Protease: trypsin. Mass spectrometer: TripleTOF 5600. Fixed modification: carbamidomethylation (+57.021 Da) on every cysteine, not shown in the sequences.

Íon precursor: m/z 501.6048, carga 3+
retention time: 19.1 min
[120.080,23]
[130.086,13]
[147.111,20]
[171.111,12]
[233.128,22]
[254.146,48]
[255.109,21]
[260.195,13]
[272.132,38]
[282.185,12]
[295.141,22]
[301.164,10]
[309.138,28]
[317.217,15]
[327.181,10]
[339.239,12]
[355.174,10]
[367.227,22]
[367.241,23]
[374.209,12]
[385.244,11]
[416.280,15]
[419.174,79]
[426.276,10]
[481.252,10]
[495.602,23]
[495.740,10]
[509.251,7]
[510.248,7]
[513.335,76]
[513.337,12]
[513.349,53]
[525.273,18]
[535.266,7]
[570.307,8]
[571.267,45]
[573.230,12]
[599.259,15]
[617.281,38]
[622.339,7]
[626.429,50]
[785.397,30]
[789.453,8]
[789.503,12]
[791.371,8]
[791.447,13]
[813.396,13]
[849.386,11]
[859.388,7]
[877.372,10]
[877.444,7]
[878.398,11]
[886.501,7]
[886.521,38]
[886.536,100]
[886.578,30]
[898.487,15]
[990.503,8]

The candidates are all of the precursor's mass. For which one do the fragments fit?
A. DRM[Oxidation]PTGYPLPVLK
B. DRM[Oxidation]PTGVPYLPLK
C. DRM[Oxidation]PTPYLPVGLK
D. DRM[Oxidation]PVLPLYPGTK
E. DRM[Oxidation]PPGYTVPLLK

Answer: C
The matched b and y ions number 7 for A, 7 for B, 13 for C, 3 for D and 4 for E.

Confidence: 99%
Labelled peaks: 886.536 (y8) | 419.174 (b3) | 626.429 (y6) | 254.146 (internal PVG) | 272.132 (b2) | 617.281 (b5) | 309.138 (b5 2+) | 495.602 (prec-H2O 3+) | 255.109 (b2-NH3) | 147.111 (y1) | 317.217 (y3) | 416.280 (y4) | 599.259 (b5-H2O) | 260.195 (y2) | 130.086 (y1-NH3) | 171.111 (internal GL) | 513.337 (y5) | 849.386 (a7) | 495.740 (b8 2+) | 877.372 (b7) | 535.266 (b9-H2O 2+) | 859.388 (b7-H2O)